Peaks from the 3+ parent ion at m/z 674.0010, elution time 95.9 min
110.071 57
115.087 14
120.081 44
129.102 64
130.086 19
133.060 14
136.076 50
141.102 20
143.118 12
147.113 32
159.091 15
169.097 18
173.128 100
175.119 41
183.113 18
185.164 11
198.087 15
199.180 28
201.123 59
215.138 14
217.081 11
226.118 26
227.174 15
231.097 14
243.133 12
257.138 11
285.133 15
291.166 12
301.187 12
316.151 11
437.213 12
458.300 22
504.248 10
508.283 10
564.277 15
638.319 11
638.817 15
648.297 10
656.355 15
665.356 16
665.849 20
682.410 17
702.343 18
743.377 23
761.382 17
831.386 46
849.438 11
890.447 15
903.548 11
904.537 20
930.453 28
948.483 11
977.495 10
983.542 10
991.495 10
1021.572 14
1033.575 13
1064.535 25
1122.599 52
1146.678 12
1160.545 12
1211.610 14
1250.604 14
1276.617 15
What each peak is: 120.081 = Imm-F | 129.102 = y1-H2O | 130.086 = y1-NH3 | 147.113 = y1 | 291.166 = y3 | 648.297 = b6 | 702.343 = y8 | 743.377 = b7-H2O | 761.382 = b7 | 831.386 = y9 | 930.453 = y10 | 1160.545 = y12
Match: EKGADFLVTEVEN[Ammonia-loss]GGSLGSK
Conf.: 35%
Observed mass: 2018.981 Da

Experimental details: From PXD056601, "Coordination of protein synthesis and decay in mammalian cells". This sample is of Mus musculus origin. Proteins were subjected to digestion with trypsin. The mass spectrometer used was Orbitrap Exploris 480, with HCD as the fragmentation method.